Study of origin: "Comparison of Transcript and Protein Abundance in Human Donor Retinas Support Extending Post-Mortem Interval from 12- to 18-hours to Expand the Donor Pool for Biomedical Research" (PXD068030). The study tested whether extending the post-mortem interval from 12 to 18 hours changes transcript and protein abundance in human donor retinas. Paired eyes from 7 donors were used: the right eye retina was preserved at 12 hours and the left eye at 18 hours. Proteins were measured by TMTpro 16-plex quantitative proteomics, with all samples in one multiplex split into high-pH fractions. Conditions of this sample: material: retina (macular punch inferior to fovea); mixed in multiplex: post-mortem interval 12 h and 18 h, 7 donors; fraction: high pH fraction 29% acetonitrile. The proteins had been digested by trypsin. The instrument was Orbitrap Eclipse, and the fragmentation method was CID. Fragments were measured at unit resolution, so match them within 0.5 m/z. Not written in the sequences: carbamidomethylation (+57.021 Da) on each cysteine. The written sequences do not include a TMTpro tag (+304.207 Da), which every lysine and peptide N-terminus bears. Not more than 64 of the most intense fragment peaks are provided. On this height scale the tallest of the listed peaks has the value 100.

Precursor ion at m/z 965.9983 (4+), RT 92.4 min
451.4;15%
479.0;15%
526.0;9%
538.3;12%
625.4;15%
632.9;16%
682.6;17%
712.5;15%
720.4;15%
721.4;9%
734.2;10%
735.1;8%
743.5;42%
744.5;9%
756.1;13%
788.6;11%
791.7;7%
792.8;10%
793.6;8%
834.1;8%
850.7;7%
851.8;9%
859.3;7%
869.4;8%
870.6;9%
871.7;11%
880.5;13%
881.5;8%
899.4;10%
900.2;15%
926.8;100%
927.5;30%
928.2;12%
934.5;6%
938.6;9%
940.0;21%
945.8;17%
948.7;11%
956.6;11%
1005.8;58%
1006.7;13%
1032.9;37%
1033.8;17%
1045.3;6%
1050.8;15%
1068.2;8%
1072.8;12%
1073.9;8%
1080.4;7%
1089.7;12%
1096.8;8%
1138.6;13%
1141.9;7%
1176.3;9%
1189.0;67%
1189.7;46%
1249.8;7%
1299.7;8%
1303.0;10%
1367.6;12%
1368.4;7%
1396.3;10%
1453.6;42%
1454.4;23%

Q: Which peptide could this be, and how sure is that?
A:
#1 LQLEYVDVVFANRPDPNTPMEGDPFSSSK	confident, 99%

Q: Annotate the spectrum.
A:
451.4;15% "y1"
479.0;15% "y6++"
526.0;9% "unknown"
538.3;12% "y2"
625.4;15% "y3"
632.9;16% "unknown"
682.6;17% "unknown"
712.5;15% "y4"
720.4;15% "unknown"
721.4;9% "unknown"
734.2;10% "unknown"
735.1;8% "unknown"
743.5;42% "y11++"
744.5;9% "unknown"
756.1;13% "unknown"
788.6;11% "b4"
791.7;7% "b11++"
792.8;10% "unknown"
793.6;8% "unknown"
834.1;8% "unknown"
850.7;7% "unknown"
851.8;9% "unknown"
859.3;7% "y5"
869.4;8% "unknown"
870.6;9% "unknown"
871.7;11% "unknown"
880.5;13% "unknown"
881.5;8% "unknown"
899.4;10% "y14++"
900.2;15% "unknown"
926.8;100% "b13++"
927.5;30% "unknown"
928.2;12% "unknown"
934.5;6% "b5-NH3"
938.6;9% "y6-H2O"
940.0;21% "unknown"
945.8;17% "unknown"
948.7;11% "unknown"
956.6;11% "y6"
1005.8;58% "y16++"
1006.7;13% "unknown"
1032.9;37% "b15++"
1033.8;17% "unknown"
1045.3;6% "unknown"
1050.8;15% "b6"
1068.2;8% "unknown"
1072.8;12% "unknown"
1073.9;8% "unknown"
1080.4;7% "unknown"
1089.7;12% "unknown"
1096.8;8% "unknown"
1138.6;13% "unknown"
1141.9;7% "unknown"
1176.3;9% "y19++"
1189.0;67% "b18++"
1189.7;46% "unknown"
1249.8;7% "y20++"
1299.7;8% "unknown"
1303.0;10% "b20++"
1367.6;12% "b21++"
1368.4;7% "unknown"
1396.3;10% "unknown"
1453.6;42% "b23++"
1454.4;23% "unknown"

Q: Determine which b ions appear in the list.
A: b4, b6, b11, b13, b15, b18, b20, b21 and b23.

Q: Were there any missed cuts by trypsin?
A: No missed cleavages.

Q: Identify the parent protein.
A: Isoform 3 of Voltage-gated potassium channel subunit beta-2 (KCNAB2, Q13303-3), residues 180 to 208.